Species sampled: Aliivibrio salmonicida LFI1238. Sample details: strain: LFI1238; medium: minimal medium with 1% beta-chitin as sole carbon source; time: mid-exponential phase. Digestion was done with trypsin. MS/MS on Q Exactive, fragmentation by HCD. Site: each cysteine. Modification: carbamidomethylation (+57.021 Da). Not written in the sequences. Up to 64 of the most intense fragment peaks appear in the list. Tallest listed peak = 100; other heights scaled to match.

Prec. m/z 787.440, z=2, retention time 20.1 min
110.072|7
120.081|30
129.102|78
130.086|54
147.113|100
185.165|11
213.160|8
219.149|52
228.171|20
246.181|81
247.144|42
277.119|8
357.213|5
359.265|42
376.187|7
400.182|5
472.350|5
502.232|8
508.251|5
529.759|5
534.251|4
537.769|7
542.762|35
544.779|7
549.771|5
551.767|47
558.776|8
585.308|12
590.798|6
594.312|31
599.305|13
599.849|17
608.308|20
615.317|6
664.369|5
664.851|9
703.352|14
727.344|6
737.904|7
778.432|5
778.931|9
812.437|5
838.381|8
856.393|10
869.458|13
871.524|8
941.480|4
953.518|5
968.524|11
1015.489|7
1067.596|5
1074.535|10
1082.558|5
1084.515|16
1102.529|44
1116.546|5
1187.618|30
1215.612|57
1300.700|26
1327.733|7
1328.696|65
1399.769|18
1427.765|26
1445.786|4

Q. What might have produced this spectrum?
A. VFEGNRPTNSILVK (prob. 99%)

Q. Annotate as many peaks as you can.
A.
120.081: F immonium
129.102: y1-H2O
130.086: y1-NH3
147.113: y1
185.165: internal LV-CO
213.160: internal LV
219.149: a2
246.181: y2
247.144: b2
277.119: internal FE
359.265: y3
376.187: b3
400.182: internal PTNS
472.350: y4
508.251: b9(2+)
542.762: b10-H2O(2+)
551.767: b10(2+)
599.305: b11-H2O(2+)
599.849: y11(2+)
608.308: b11(2+)
664.369: y12(2+)
664.851: b12(2+)
703.352: b6
737.904: y13(2+)
778.432: p-H2O(2+)
778.931: p-NH3(2+)
871.524: y8
1015.489: b9
1074.535: a10
1084.515: b10-H2O
1102.529: b10
1187.618: a11
1215.612: b11
1300.700: a12
1327.733: y12
1328.696: b12
1399.769: a13
1427.765: b13
Probable second peptide in the scan: VKELADAVNESHVVGGTGIAHTR (3+, m/z 787.42): b2 228.171, b3 357.213, y8 812.437, y9 869.458, y10 968.524, y11 1067.596